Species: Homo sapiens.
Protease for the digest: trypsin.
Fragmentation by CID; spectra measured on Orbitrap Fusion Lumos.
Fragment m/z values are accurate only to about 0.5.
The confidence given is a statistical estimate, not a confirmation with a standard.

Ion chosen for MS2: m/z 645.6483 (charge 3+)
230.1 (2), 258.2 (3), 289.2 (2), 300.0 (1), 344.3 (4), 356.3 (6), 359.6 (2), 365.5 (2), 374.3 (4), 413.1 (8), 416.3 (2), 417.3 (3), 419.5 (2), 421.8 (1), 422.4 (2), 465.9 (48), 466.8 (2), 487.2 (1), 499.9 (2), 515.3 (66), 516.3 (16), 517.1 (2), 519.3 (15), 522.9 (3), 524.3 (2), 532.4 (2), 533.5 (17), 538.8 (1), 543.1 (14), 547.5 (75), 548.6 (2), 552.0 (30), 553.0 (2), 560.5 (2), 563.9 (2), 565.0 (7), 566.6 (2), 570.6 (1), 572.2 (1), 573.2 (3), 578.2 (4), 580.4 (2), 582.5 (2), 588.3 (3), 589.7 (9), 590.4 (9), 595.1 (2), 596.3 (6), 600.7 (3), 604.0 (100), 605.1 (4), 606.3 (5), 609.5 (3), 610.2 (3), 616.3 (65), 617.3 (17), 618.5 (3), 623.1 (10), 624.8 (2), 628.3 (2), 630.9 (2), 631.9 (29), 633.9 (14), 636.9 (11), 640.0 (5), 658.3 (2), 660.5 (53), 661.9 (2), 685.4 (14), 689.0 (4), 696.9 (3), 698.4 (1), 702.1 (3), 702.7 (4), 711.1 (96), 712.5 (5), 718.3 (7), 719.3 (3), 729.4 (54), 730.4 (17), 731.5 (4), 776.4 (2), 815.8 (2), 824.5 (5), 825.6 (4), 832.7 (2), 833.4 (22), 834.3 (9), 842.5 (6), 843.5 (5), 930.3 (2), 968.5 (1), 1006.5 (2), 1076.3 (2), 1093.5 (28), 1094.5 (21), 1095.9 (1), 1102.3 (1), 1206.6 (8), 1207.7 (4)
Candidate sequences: {"(+229.16)-NPC(+45.99)QDPYILTPENR": 0.99}
Modifications: a TMT 6/10/11-plex tag on the N-terminus and methylthio (MMTS) blocking on C3
Precursor mass error: +0.1 ppm
Matched intensity: 72%
Bonds covered: 9 of 13
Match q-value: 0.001
Source protein: EGF-containing fibulin-like extracellular matrix protein 1 (EFEMP1, Q12805)
Protein positions: 363-376
Organism: Homo sapiens
Precursor neutral mass: 1933.923 Da
Assigned peaks: 604.0 is b8++ | 711.1 is b10++ | 547.5 is b7++ | 515.3 is y4 | 616.3 is y5 | 729.4 is y6 | 660.5 is b9++ | 465.9 is b6++ | 552.0 is y9++ | 1093.5 is b7 | 833.4 is b5 | 1094.5 is b7 M+1 | 730.4 is y6 M+1 | 617.3 is y5 M+1 | 516.3 is y4 M+1 | 590.4 is b3 | 834.3 is b5 M+1 | 1206.6 is b8 | 718.3 is b4 | 842.5 is y7 | 712.5 is y6-NH3 | 1207.7 is b8 M+1 | 344.3 is b1 | 258.2 is y4++ | 573.2 is b3-NH3 | 609.5 is y10++ | 719.3 is b4 M+1